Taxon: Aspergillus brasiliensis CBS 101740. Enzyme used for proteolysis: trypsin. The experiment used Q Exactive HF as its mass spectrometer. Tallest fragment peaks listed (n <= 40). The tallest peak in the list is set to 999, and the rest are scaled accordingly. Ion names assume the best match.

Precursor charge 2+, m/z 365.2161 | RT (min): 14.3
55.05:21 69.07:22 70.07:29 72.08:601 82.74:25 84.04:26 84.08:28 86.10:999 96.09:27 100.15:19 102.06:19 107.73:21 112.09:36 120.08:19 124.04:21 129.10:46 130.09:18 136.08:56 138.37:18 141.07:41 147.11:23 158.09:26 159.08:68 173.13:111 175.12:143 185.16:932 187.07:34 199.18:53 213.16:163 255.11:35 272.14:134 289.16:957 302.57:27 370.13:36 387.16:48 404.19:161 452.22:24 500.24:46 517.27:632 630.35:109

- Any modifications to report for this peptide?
  Nope.

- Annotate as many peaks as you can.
  m/z 175.12: y1
m/z 289.16: y3
m/z 404.19: y4
m/z 517.27: y5
m/z 630.35: y6
m/z 213.16: b2
m/z 158.09: y1-NH3
m/z 272.14: y3-NH3
m/z 387.16: y4-NH3
m/z 500.24: y5-NH3
m/z 185.16: a2
m/z 72.08: imm. V
m/z 86.10: imm. L/I
m/z 112.09: imm. R-NH3

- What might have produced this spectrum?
  VILDGGR
Assignment confidence: 98%
Alternatives: none close

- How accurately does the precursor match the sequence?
  The expected m/z is 365.2163, making the error -0.6 ppm.